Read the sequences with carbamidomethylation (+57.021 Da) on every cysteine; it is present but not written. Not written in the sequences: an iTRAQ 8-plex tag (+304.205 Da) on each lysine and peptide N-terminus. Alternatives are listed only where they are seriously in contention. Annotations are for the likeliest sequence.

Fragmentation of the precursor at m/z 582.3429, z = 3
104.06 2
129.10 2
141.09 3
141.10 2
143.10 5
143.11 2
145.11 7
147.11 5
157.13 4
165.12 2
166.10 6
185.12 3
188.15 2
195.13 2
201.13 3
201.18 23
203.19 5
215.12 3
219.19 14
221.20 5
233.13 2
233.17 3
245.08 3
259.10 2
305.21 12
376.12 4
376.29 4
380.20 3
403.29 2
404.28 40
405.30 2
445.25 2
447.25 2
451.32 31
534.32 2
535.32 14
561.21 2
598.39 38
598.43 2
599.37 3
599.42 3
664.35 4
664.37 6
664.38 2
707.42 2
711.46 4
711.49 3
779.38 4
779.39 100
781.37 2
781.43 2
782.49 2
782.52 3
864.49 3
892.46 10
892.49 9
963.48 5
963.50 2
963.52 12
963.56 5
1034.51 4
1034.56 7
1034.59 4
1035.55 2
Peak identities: [(451.32, "y1"), (598.39, "y2"), (782.52, "y4"), (404.28, "b1"), (535.32, "b2"), (664.37, "b3"), (779.39, "b4"), (892.49, "b5"), (963.52, "b6"), (1034.56, "b7"), (376.29, "a1"), (864.49, "a5"), (104.06, "Imm-M")]
Interpretation: VMEDIAAIFK (99%)
Modifications: only the fixed ones
Monoisotopic mass: 1744.0055 Da
Error: +0.8 ppm
Matched intensity: 57%

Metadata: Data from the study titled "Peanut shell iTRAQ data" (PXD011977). Source organism: Arachis hypogaea. Experimental condition: run type: fraction series; material: shell; extract: high-pH reversed-phase peptide fraction; itraq channels: mixed treatment conditions. The digesting enzyme was trypsin. Acquisition was done on TripleTOF 5600.